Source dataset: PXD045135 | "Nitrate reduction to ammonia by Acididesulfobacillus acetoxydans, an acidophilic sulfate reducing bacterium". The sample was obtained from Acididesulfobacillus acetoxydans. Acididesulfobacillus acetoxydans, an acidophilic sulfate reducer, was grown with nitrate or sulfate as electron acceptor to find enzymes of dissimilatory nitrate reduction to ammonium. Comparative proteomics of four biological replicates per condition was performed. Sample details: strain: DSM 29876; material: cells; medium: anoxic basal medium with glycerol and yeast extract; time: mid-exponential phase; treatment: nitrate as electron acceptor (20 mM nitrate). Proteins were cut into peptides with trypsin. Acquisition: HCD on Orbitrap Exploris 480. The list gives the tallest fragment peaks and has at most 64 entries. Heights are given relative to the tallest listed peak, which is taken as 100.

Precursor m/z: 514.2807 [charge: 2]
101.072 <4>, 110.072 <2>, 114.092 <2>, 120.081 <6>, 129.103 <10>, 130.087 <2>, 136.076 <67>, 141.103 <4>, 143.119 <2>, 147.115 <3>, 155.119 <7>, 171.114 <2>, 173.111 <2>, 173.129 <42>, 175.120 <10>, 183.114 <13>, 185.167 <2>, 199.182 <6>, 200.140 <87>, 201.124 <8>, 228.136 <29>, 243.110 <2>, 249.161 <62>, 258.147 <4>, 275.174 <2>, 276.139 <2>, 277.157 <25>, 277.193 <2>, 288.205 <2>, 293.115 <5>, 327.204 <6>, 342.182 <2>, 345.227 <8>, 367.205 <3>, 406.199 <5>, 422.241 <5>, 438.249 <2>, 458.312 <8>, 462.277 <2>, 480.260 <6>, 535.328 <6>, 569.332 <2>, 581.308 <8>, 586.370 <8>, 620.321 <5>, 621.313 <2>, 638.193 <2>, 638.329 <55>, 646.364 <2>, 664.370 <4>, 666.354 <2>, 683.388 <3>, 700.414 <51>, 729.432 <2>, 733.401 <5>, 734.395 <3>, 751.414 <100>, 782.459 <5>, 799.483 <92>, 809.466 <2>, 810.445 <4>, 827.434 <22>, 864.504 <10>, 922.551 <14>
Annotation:
- 147.115: y1
- 275.174: y2
- 422.241: y3
- 535.328: y4
- 664.370: y5
- 827.434: y6
- 201.124: b2
- 129.103: y1-H2O
- 130.087: y1-NH3
- 258.147: y2-NH3
- 646.364: y5-H2O
- 183.114: b2-H2O
- 173.129: a2
- 406.199: int YEL
- 101.072: immonium Q
- 120.081: immonium F
- 136.076: immonium Y
Interpretation: TVYELFQK (98%)
Modified residues: none; Explained intensity: 23%; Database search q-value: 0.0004; Taxon: Acididesulfobacillus acetoxydans; Observed mass: 1026.547 Da; Stretches of unproven order: T1-V2